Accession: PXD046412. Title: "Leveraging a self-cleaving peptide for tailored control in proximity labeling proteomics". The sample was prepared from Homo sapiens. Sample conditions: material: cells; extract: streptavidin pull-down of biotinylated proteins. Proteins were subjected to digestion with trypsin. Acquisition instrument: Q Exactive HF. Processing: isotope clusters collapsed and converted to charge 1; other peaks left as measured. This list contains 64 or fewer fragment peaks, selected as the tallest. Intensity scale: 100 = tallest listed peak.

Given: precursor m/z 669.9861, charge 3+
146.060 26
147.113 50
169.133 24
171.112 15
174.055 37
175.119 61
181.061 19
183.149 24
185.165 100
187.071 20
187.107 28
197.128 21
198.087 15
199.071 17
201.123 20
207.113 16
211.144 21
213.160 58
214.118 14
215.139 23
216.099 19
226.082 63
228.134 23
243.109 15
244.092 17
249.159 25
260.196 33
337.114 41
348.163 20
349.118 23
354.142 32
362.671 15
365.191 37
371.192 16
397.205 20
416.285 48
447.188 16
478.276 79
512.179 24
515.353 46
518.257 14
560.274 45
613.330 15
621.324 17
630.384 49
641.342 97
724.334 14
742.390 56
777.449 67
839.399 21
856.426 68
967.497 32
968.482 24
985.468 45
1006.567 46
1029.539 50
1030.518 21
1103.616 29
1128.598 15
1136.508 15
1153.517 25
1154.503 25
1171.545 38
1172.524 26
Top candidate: VLYSNM[+15.9949]LGEENTYLW[+3.9949]R (90%)
Monoisotopic mass: 2006.9408 Da
Precursor mass error: -2.1 ppm
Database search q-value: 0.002
Taxon: Homo sapiens
Order not fixed by the main ion series: V1-L2, Y3-M6, G8-E9
Ion assignments: {"a2": 185.165, "y4": 641.342, "y3": 478.276, "y6": 856.426, "y1": 175.119, "b2": 213.160, "y5": 742.390, "y7": 985.468, "b5-NH3": 560.274, "y9": 1171.545, "y2": 365.191, "y9-NH3": 1154.503, "y9-H2O": 1153.517, "int. YSNM[+15.9949]": 512.179, "int. SNM[+15.9949]": 349.118, "y6-NH3": 839.399, "y2-NH3": 348.163, "int. M[+15.9949]LGE": 447.188, "b6": 724.334}